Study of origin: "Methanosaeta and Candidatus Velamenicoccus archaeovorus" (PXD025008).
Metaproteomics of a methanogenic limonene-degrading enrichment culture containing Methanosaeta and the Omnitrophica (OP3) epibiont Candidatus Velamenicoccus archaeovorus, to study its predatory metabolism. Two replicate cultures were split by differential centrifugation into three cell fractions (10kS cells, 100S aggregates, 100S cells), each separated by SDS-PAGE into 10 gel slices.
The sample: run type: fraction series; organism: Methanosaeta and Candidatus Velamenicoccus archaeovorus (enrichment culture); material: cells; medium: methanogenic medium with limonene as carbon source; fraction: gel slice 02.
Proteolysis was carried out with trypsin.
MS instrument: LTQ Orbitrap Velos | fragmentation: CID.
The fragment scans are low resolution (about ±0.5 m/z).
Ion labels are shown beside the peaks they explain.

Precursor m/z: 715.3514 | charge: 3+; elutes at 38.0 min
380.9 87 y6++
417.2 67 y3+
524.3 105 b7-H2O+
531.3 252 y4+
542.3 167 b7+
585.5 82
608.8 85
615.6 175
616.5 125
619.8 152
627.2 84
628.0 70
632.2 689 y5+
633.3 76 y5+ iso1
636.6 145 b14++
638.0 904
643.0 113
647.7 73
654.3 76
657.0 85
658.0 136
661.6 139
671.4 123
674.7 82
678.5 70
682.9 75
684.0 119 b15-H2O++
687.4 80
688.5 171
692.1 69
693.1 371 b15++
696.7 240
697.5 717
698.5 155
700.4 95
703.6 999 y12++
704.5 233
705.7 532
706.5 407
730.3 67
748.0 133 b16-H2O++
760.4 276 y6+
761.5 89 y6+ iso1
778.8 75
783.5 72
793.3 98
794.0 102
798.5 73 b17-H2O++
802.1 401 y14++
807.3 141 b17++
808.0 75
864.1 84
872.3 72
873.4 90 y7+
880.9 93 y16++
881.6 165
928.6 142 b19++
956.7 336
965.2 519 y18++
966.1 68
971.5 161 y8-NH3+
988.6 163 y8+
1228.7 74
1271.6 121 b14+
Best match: GSAPAGTPVM[Oxidation]ASIDIQTNQNR (firm)
PTMs: oxidation on M10; Calculated monoisotopic mass: 2143.0328 Da; Bonds covered: 11 of 20; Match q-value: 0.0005